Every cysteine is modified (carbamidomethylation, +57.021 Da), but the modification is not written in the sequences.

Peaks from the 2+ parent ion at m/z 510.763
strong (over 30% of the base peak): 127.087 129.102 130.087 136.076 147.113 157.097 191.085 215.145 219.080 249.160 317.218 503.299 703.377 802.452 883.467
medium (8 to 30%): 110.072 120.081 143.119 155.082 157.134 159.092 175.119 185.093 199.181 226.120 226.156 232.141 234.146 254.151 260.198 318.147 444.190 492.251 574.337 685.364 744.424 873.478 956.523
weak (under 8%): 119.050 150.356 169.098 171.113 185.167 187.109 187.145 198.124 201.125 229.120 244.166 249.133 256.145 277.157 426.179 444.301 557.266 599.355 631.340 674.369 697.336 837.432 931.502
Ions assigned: y1 +K (147.11); y2 +L (260.20); y3 +G (317.22); y4 +W (503.30); y5 +A (574.34); y6 +E (703.38); y7 +V (802.45); y8 +A (873.48); b2 +M(ox)A (219.08); b3 +V (318.15); y1-18 (129.10); y1-17 (130.09); y6-18 (685.36); b2-64 (155.08); b3-64 (254.15); a2 (191.09); EAWG internal (444.19); imm W (159.09)
Proposed peptides:
  M(ox)AVEAWGLK - very strong, 99%
PTMs: oxidation on M1
Explained intensity: 49%
Cleavages seen: 8 of 8
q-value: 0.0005
Protein: Aminotransferase class V domain-containing protein (BRADI_3g39750v3, A0A0Q3FGU5)
Protein positions: 394-402
Neutral mass: 1019.511 Da

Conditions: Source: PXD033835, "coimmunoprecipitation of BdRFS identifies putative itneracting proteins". The sample is from Brachypodium distachyon. Sample details: material: leaf; health: healthy; extract: co-immunoprecipitation eluate, in-gel trypsin digest. Proteolysis was carried out with trypsin. MS used: Q Exactive HF. Charge deconvolution was applied to those fragments whose charge was readable.